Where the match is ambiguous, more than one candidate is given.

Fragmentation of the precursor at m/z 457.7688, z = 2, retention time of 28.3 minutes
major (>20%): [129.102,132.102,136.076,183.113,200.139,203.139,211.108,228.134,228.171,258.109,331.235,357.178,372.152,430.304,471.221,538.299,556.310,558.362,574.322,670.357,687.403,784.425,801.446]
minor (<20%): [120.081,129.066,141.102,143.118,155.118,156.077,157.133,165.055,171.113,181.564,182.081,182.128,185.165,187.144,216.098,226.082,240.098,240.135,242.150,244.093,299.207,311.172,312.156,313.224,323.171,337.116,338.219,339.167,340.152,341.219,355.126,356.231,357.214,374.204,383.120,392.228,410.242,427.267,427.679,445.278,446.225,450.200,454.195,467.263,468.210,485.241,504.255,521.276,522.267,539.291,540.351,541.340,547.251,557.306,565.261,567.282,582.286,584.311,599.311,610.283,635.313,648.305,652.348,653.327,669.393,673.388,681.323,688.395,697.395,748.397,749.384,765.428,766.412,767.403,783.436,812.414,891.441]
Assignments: 132.10: y1 +I | 203.14: y2 +A | 331.24: y3 +K | 430.30: y4 +V | 558.36: y5 +Q | 687.40: y6 +E | 801.45: y7 +N | 228.13: b2 +LN | 357.18: b3 +E | 485.24: b4 +Q | 584.31: b5 +V | 783.44: b7 +KA | 313.22: y3-H2O | 541.34: y5-NH3 | 669.39: y6-H2O | 784.43: y7-NH3 | 211.11: b2-NH3 | 339.17: b3-H2O | 340.15: b3-NH3 | 468.21: b4-NH3 | 567.28: b5-NH3 | 765.43: b7-H2O | 766.41: b7-NH3 | 200.14: a2 | 556.31: a5 | 216.10: internal-NE-CO | 226.08: internal-NE-H2O | 228.17: internal-VK | 240.10: internal-EQ-H2O | 244.09: internal-NE | 258.11: internal-EQ | 299.21: internal-VKA | 356.23: internal-QVK | 372.15: internal-NEQ | 427.27: internal-QVKA | 471.22: internal-NEQV
Top candidate: LNEQVKAI (confidence 99%)
Monoisotopic mass: 913.5233 Da; Share of listed intensity explained: 57%; Protein's organism: Homo sapiens; Specificity: one end was not made by the enzyme; Order taken from the database: none

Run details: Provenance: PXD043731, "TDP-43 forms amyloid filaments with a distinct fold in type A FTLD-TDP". Species: Homo sapiens. The study determines cryo-EM structures of assembled TDP-43 filaments from prefrontal cortex of individuals with type A FTLD-TDP. Mass spectrometry of the sarkosyl-insoluble, pronase-treated filament fraction was used to identify post-translational modifications of assembled TDP-43. The two runs are STAGE-tip fractions of chymotryptic digests; there is no control group. The protein sample was treated with chymotrypsin for digestion. How were the spectra acquired? On Orbitrap Eclipse, using HCD.